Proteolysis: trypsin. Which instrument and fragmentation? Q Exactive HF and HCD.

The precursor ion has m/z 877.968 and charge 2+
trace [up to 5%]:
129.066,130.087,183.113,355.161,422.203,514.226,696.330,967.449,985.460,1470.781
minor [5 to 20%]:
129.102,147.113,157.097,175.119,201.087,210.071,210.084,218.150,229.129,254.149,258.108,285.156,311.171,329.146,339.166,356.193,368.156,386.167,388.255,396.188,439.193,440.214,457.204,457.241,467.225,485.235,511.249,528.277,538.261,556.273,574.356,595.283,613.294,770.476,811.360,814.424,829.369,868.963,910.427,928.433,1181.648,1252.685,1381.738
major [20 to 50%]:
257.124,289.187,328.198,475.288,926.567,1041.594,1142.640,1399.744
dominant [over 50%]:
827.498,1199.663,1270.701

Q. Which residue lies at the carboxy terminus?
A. K, lysine.

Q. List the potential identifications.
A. VGAGAEAGTDVGPVVSVAAK (confidence 99%)

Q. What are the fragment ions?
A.
int GA: 129.066
a2+: 129.102
y1-NH3+: 130.087
y1+: 147.113
b2+: 157.097
int AE: 201.087
y2+: 218.150
int VGP: 254.149
int GAGA: 257.124
int GAE: 258.108
b4+: 285.156
y3+: 289.187
a5+: 328.198
int AGAE: 329.146
b5+: 356.193
y4+: 388.255
a6+: 457.241
b6-H2O+: 467.225
y5+: 475.288
b6+: 485.235
a7+: 528.277
b7-H2O+: 538.261
b7+: 556.273
y6+: 574.356
b8-H2O+: 595.283
b8+: 613.294
b9-H2O+: 696.330
y8+: 770.476
b10-H2O+: 811.360
y9+: 827.498
b10+: 829.369
prec-H2O++: 868.963
b11-H2O+: 910.427
y10+: 926.567
b11+: 928.433
b12-H2O+: 967.449
b12+: 985.460
y11+: 1041.594
y12+: 1142.640
y13-H2O+: 1181.648
y13+: 1199.663
y14-H2O+: 1252.685
y14+: 1270.701
y15-H2O+: 1381.738
y15+: 1399.744
y16+: 1470.781